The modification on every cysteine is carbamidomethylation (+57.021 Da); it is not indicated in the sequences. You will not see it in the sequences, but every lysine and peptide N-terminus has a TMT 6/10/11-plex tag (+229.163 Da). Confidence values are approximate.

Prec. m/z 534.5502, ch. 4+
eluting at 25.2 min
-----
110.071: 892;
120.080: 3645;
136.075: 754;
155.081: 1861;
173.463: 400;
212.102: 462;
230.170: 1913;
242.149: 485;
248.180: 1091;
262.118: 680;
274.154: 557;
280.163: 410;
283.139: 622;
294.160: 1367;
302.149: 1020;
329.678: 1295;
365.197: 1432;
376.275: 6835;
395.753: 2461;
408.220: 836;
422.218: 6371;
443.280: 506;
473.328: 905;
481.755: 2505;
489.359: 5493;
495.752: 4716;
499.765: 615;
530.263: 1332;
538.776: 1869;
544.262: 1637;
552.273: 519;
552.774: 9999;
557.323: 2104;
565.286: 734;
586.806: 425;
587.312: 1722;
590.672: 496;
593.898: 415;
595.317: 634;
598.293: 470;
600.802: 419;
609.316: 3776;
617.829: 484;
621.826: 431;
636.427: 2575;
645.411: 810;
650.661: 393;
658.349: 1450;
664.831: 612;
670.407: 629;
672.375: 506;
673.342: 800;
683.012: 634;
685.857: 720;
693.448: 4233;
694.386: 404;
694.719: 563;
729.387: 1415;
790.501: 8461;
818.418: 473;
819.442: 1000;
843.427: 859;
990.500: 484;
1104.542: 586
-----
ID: YGHAANFNLQPGFLK
Assignment confidence: 99%
Modified residues: only the fixed ones
Formula: C95[13C]8H153N23[15N]2O24
Precursor mass error: -0.6 ppm
Taxon: Chaetomium thermophilum
Order not shown by the fragments: Y1-H3
Explained peaks: 552.77 = b8^2, 790.50 = y5, 376.28 = y1, 422.22 = b6^2, 489.36 = y2, 495.75 = b7^2, 693.45 = y4, 609.32 = b9^2, 120.08 = immonium F, 636.43 = y3, 395.75 = y5^2, 230.17 = cleaved tag, 155.08 = internal-PG, 587.31 = b3, 544.26 = b8-NH3^2, 658.35 = b4, 365.20 = b5^2, 729.39 = b5, 294.16 = b3^2, 329.68 = b4^2, 302.15 = internal-PGF, 110.07 = immonium H, 843.43 = b6, 673.34 = b10^2, 136.08 = immonium Y, 262.12 = internal-NF, 283.14 = internal-QPG, 664.83 = b10-NH3^2, 1104.54 = b8, 242.15 = internal-LQ, 990.50 = b7, 600.80 = b9-NH3^2

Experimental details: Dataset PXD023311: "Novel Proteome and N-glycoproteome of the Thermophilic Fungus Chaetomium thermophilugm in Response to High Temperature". The sample was obtained from Thermochaetoides thermophila. Experimental condition: strain: CGMCC 3.17990; material: mycelium; medium: CCM medium; time: 3 days growth; temperature: 30, 50 and 55 °C mixed in one TMT set; fraction: 10. enzyme=trypsin. Fragmentation: HCD; instrument: Q Exactive Plus.